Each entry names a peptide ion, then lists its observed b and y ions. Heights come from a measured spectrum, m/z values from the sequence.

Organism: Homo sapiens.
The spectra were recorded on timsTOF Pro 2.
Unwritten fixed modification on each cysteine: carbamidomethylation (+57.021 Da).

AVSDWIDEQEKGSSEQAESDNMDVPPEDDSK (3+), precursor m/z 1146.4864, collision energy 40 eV
559.251	42	b5
787.347	80	y7
787.362	38	b7
996.902	100	y18++
1001.442	19	y9
1173.506	45	b10

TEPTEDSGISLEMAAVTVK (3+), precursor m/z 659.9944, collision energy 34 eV
328.150	74	b3
446.297	67	y4
517.334	100	y5
524.789	95	y10++
558.241	75	b5
588.372	84	y6
673.268	40	b6
719.412	58	y7
817.321	90	b8
848.455	45	y8
930.405	38	b9
961.539	35	y9
1048.571	59	y10

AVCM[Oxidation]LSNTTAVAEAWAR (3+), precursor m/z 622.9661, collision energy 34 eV
331.143	38	b3
432.235	29	y3
478.179	37	b4
503.272	53	y4
591.263	48	b5
632.315	48	y5
678.295	60	b6
703.352	100	y6
792.338	48	b7
802.421	23	y7
873.458	56	y8
893.386	28	b8
974.505	30	y9
994.433	41	b9
1075.553	32	y10

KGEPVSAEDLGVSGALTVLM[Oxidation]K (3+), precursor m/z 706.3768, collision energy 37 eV
294.148	19	y2
315.166	52	b3
407.232	79	y3
412.219	65	b4
506.301	69	y4
511.287	69	b5
513.759	52	b10++
517.799	80	y10++
542.269	82	b11++
591.804	60	b12++
598.320	39	b6
607.348	83	y5
635.320	60	b13++
660.366	70	y13++
669.357	46	b7
699.349	76	b15++
720.432	23	y6
755.891	96	b16++
791.470	81	y7
848.491	76	y8
912.491	52	b19++
913.426	65	b9
935.523	42	y9
1026.510	36	b10
1034.591	67	y10
1083.532	100	b11
1091.613	35	y11
1182.600	42	b12

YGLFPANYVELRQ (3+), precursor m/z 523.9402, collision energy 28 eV
416.262	60	y3
481.245	100	b4
545.304	49	y4
644.373	61	y5
807.436	78	y6
921.479	60	y7
926.441	63	b8

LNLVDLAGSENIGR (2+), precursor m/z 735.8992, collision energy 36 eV
228.134	40	b2
341.218	63	b3
440.287	66	b4
459.267	28	y4
555.314	44	b5
588.310	39	y5
668.398	32	b6
675.342	36	y6
732.363	89	y7
739.435	31	b7
803.401	100	y8
883.488	11	b9
916.485	24	y9
1012.531	24	b10
1031.512	19	y10
1130.580	41	y11
1243.664	15	y12
1296.679	16	b13

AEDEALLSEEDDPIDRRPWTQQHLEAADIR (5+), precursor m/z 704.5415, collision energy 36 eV
288.203	100	y2
316.114	31	b3
516.194	38	b5
545.304	44	y5
674.347	20	y6
734.371	31	y12++
787.431	21	y7
996.512	39	y16++

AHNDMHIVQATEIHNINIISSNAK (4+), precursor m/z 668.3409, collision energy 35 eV
209.103	32	b2
323.146	36	b3
353.640	30	b6++
410.182	34	b7++
419.225	22	y4
438.173	33	b4
459.716	30	b8++
480.280	24	y9++
506.257	36	y5
523.745	43	b9++
559.264	43	b10++
569.214	49	b5
605.831	23	y11++
609.788	25	b11++
619.341	37	y6
674.309	26	b12++
706.273	100	b6
732.425	18	y7
777.418	36	y14++
799.381	22	b14++
819.357	15	b7
846.468	17	y8
876.966	18	y16++
918.425	15	b8
926.500	20	y17++
959.552	11	y9
969.966	34	b17++
1046.484	9	b9
1073.595	9	y10
1117.521	18	b10
1210.654	27	y11
1347.611	14	b12

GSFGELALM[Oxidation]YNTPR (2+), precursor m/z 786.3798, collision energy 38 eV
292.129	48	b3
349.151	50	b4
373.219	49	y3
478.193	38	b5
487.262	7	y4
591.277	24	b6
650.326	39	y5
662.314	38	b7
797.361	34	y6
910.445	55	y7
922.434	50	b9
981.482	100	y8
1094.566	32	y9
1199.540	6	b11
1223.609	21	y10
1280.630	11	y11
1300.588	20	b12